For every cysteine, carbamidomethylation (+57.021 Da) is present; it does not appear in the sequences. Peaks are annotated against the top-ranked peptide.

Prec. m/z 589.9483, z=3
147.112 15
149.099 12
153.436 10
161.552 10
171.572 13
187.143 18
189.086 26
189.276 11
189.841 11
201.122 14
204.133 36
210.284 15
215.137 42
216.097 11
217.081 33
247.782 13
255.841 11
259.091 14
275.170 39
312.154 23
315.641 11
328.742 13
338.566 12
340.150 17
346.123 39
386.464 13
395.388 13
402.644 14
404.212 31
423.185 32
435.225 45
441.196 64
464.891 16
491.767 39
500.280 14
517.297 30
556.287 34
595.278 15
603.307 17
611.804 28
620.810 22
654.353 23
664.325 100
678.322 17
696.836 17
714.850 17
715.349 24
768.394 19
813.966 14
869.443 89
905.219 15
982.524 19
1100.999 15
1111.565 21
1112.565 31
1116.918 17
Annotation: y(1) +K at 147.112 | y(2) +G at 204.133 | y(3) +A at 275.170 | y(4) +E at 404.212 | y(5) +I at 517.297 | y(6) +H at 654.353 | y(7) +N at 768.394 | y(8) +T at 869.443 | y(8) 2+ at 435.225 | y(9) +I at 982.524 | y(9) 2+ at 491.767 | y(10) +E at 1111.565 | y(10) 2+ at 556.287 | y(11) 2+ +E at 620.810 | y(12) 2+ +S at 664.325 | y(13) 2+ +T at 714.850 | b(3) +(-17.03)-QDL at 340.150 | b(4) +T at 441.196 | y(11)-H2O 2+ at 611.804 | b(4)-H2O at 423.185 | a(3) at 312.154 | int LT-CO at 187.143 | int TS at 189.086 | int LT at 215.137 | int TN at 216.097 | int SE at 217.081 | int EE at 259.091 | int SEE at 346.123 | y(13) 2+ iso1 at 715.349
Candidate sequences:
  (-17.03)-QDLTSEEITNHIEAGK - 99%
Modifications: cyclisation to pyroglutamate on the N-terminus
Formula: C74H118N20O30
Error: -5.2 ppm
Share of listed intensity explained: 71%
Bonds covered: 13 of 15
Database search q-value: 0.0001
Neutral mass: 1766.823 Da
Residues the ladder does not order: Q1-L3

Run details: Digestion enzyme: trypsin. The spectra come from Orbitrap Fusion Lumos, and fragmentation was by HCD.